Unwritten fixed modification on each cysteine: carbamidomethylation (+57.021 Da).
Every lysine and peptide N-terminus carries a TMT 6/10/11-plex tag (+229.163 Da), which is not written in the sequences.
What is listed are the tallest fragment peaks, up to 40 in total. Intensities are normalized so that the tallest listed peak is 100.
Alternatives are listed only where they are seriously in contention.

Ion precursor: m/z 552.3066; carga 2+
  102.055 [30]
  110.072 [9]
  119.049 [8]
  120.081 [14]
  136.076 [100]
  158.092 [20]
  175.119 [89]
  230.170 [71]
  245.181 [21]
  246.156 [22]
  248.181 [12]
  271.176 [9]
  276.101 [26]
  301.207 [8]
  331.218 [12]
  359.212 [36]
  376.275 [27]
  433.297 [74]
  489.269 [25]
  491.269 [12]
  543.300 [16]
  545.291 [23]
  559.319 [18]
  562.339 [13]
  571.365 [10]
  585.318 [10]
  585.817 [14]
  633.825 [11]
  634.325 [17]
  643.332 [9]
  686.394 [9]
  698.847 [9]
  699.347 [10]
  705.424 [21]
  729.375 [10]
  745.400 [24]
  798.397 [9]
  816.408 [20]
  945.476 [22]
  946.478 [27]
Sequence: EWPSSLR
Certainty: confident, 99%
Runners-up: none
PTMs: only the fixed ones | Molecular formula: C47[13C]4H79N12[15N]O14 | Calculated monoisotopic mass: 1102.5974 Da | Precursor error: +1.1 ppm | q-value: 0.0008 | Protein match: Menaquinone biosynthesis decarboxylase (E8L03_19460, A0ABX6NMV2)
Interpreted peaks:
mz,ion
175.119,y1
559.319,y5
745.400,y6
359.212,b1
545.291,b2
729.375,b4
816.408,b5
158.092,y1-NH3
271.176,y2-NH3
798.397,b5-H2O
331.218,a1
543.300,prec-H2O++
102.055,imm(E)
230.170,whole tag

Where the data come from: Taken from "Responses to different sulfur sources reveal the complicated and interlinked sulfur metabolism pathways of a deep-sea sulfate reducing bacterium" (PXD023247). Sample: Oceanidesulfovibrio marinus. Sample details: run type: fraction series; strain: CS1; material: cells. Digested with trypsin. Note that the data were acquired on Q Exactive Plus with HCD fragmentation.